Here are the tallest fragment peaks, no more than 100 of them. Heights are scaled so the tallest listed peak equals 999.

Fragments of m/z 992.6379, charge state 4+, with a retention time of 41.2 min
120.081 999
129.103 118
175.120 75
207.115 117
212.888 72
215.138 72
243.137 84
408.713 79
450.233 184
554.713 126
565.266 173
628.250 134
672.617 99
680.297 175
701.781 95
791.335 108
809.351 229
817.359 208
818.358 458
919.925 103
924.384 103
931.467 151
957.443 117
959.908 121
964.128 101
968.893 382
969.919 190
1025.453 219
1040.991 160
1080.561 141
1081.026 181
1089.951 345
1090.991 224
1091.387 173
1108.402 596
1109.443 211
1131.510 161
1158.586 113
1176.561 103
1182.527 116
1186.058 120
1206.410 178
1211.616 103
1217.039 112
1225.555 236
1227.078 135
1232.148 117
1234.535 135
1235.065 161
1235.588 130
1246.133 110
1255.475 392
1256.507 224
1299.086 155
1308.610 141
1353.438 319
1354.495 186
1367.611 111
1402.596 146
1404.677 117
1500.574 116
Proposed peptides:
1. RREPGGYDSSS[Phospho]TLM[Oxidation]SSELETTSFFDS[Phospho]DEDDSTSR, probability 20%
2. RREPGGYDSS[Phospho]STLM[Oxidation]SSELETTSFFDS[Phospho]DEDDSTSR, probability 15%
3. RREPGGYDSSSTLM[Oxidation]S[Phospho]SELETTSFFDS[Phospho]DEDDSTSR, probability 15%
4. RREPGGYDSSST[Phospho]LM[Oxidation]SSELETTSFFDS[Phospho]DEDDSTSR, probability 15%
Positional isomers that this scan does not fully resolve.
Measured neutral mass: 3966.522 Da
Marked peaks for the first candidate: 175.120: y1 | 450.233: y4 | 565.266: y5 | 680.297: y6 | 1206.410: y10 | 1353.438: y11 | 408.713: b7(2+) | 817.359: b14(2+) | 968.893: b17(2+) | 1025.453: b18(2+) | 1089.951: b19(2+) | 1234.535: b22(2+) | 791.335: y7-H2O | 1108.402: y10-H3PO4 | 554.713: y10-H3PO4(2+) | 701.781: y12-H3PO4(2+) | 1255.475: b11-NH3 | 628.250: b11-NH3(2+) | 919.925: b17-H3PO4(2+) | 959.908: b17-H2O(2+) | 1040.991: b19-H3PO4(2+) | 120.081: Imm-F

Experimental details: The sample under study is from Homo sapiens. Sample details: strain: HEK293T; material: cells, anti-FLAG immunoprecipitate (DVL3 gel band); genotype: FLAG-DVL3 overexpression; treatment: Aurora A co-expression; extract: TiO2 phosphopeptide enrichment. The protease used was trypsin. Fragment spectra were generated by HCD and measured on LTQ Orbitrap Elite.